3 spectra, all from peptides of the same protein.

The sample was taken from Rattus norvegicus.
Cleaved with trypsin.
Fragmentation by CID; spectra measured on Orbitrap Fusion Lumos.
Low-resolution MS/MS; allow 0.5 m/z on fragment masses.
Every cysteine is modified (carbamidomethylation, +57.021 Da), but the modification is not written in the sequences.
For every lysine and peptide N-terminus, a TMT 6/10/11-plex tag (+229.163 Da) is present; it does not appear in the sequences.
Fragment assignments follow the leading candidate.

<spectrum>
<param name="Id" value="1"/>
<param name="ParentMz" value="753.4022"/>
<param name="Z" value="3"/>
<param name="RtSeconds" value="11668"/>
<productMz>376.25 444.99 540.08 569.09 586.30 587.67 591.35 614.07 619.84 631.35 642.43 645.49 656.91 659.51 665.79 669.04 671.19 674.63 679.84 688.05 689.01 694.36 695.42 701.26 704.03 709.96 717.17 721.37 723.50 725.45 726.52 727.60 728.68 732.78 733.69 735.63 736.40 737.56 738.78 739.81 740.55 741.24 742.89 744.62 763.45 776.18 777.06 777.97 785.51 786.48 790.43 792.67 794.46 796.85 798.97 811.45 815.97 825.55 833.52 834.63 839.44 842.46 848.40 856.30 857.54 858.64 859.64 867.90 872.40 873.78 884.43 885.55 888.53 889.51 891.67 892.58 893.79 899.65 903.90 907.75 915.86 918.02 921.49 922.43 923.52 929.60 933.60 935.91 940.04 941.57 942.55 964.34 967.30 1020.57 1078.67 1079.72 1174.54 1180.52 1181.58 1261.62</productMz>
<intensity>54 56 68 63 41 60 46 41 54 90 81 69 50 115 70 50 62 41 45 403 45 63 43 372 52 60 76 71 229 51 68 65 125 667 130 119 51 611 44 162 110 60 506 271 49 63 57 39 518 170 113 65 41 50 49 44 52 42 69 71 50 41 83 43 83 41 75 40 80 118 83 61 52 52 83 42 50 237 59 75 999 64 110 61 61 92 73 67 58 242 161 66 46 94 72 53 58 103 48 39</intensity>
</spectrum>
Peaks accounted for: b11²⁺ (737.56); y7 (785.51); b10²⁺ (688.05); y9 (941.57); y7 isotope (786.48); b9²⁺ (659.51); b5 (790.43); b6 (921.49); b8 (1180.52); b7 (1020.57); y8 (884.43); y10 (1078.67); b6 isotope (922.43); y11²⁺ (619.84); y10 isotope (1079.72); y14²⁺ (763.45); b8 isotope (1181.58); b13²⁺ (842.46)
ID: NIFEGMVCHGVPLVTISR
Estimated probability: 99%
Other candidates: none in contention

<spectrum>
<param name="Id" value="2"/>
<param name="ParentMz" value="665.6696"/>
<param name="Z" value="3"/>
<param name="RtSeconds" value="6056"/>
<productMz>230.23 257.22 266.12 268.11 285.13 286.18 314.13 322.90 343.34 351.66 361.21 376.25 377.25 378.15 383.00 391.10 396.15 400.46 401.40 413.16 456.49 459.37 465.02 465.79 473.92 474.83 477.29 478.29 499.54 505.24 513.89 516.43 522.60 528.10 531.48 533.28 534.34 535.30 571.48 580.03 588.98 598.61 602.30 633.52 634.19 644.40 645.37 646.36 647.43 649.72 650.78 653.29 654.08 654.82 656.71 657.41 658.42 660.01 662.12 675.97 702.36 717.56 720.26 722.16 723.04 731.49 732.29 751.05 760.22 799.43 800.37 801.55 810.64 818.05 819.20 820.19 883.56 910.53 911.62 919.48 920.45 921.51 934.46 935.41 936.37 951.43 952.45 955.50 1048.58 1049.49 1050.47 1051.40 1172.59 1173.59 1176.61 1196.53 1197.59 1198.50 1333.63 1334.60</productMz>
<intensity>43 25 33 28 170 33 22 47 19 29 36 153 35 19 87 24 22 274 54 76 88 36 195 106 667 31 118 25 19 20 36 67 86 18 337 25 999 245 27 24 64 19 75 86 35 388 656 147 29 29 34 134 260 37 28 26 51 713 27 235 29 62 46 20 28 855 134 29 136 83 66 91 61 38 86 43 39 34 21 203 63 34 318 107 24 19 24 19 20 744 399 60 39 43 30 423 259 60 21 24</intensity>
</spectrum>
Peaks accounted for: y3 (534.34); b11²⁺ (731.49); b8 (1049.49); precursor-H2O³⁺ (660.01); y6²⁺ (473.92); y4-NH3 (645.37); b9 (1196.53); b8 isotope (1050.47); y4-H2O (644.40); y7²⁺ (531.48); b7 (934.46); y5²⁺ (400.46); b9 isotope (1197.59); y3 isotope (535.30); y1 (376.25); y4-NH3 isotope (646.36); b12²⁺ (760.22); y2 (477.29); b7 isotope (935.41); b13-H2O²⁺ or b6-H2O (801.55); y5 (799.43); y8²⁺ (588.98); b5 (720.26); y13²⁺ (818.05); b1 (361.21); y1 isotope (377.25); y8 (1176.61); b5-H2O (702.36); y2 isotope (478.29); b10 (1333.63); b3 (505.24)
ID: MGSQSVDDFHQGTK
Estimated probability: 99%
Other candidates: none in contention

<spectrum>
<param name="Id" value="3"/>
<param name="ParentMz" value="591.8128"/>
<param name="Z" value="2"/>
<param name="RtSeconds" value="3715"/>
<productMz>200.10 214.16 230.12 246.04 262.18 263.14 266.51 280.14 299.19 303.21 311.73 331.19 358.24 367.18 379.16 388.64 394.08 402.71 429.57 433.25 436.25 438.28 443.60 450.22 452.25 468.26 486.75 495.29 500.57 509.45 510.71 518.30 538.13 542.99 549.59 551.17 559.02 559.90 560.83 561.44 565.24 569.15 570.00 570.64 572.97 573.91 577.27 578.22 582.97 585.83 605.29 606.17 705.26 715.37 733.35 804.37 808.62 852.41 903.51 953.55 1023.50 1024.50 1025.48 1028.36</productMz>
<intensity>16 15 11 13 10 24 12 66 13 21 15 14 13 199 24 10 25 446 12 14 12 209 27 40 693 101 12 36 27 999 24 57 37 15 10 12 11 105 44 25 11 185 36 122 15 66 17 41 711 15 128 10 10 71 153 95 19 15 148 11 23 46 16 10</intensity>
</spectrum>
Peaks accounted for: b7²⁺ (509.45); precursor-H2O²⁺ (582.97); b6²⁺ (452.25); b5²⁺ (402.71); b4²⁺ (367.18); b4 (733.35); b6 (903.51); b3 (605.29); b2 (468.26); b5 (804.37); y2 (280.14); y5 (578.22); y2-NH3 (263.14); y3 (379.16); a1 (303.21); b3 isotope (606.17)
ID: THHQAVNF
Estimated probability: 99%
Other candidates: none in contention

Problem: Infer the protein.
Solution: Dihydropyrimidinase (Dpys, Q63150).

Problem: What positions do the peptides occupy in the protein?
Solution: MGSQSVDDFHQGTK (75-88), THHQAVNF (418-425), NIFEGMVCHGVPLVTISR (426-443).

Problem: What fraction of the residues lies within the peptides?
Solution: The peptides include 40 of the 519 residues of the protein (8%).